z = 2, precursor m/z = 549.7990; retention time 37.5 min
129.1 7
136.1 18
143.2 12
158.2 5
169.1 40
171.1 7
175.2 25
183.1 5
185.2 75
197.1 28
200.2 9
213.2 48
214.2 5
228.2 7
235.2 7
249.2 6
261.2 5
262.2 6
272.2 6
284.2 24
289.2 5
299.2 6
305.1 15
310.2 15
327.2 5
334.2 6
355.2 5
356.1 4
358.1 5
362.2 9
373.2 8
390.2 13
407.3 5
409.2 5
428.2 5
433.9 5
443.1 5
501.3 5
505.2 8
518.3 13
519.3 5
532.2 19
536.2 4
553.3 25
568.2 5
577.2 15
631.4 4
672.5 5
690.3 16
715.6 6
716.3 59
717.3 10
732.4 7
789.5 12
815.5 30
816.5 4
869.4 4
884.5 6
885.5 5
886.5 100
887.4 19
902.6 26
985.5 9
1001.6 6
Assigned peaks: 175.2 y(1) +R | 289.2 y(2) +N | 390.2 y(3) +T | 553.3 y(4) +Y | 716.3 y(5) +Y | 815.5 y(6) +V | 886.5 y(7) +A | 985.5 y(8) +V | 213.2 b(2) +LV | 284.2 b(3) +A | 158.2 y(1)-17 | 272.2 y(2)-17 | 373.2 y(3)-17 | 536.2 y(4)-17 | 869.4 y(7)-17 | 185.2 a(2) | 355.2 a(4) | 136.1 Y immonium | 717.3 y(5)+i | 816.5 y(6)+i | 887.4 y(7)+i
Proposed sequence: LVAVYYTNR
How sure: secure, 99%
PTMs: none; Theoretical neutral mass: 1097.5869 Da; Intensity explained: 56%; Bond coverage: 8 of 8; Protein match: E3 ubiquitin-protein ligase CHIP (STUB1, Q9UNE7); Protein positions: 58-66; Precursor neutral mass: 1097.583 Da; Specificity: one end was not made by the enzyme

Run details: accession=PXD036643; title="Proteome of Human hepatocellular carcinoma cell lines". Sample source (organism): Homo sapiens. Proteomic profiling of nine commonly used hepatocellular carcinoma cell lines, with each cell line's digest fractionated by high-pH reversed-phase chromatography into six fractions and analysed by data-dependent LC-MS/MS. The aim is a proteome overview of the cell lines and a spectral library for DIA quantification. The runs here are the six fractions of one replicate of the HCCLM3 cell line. Conditions of this sample: run type: fraction series; strain: HCCLM3; material: cultured cells; health: hepatocellular carcinoma; medium: DMEM with 10% fetal bovine serum; extract: whole-cell lysate tryptic peptides, high-pH reversed-phase fractionated; fraction: 5. The protease here was trypsin. Spectra were recorded on Q Exactive HF using HCD fragmentation. Fragment m/z values are accurate only to about 0.5.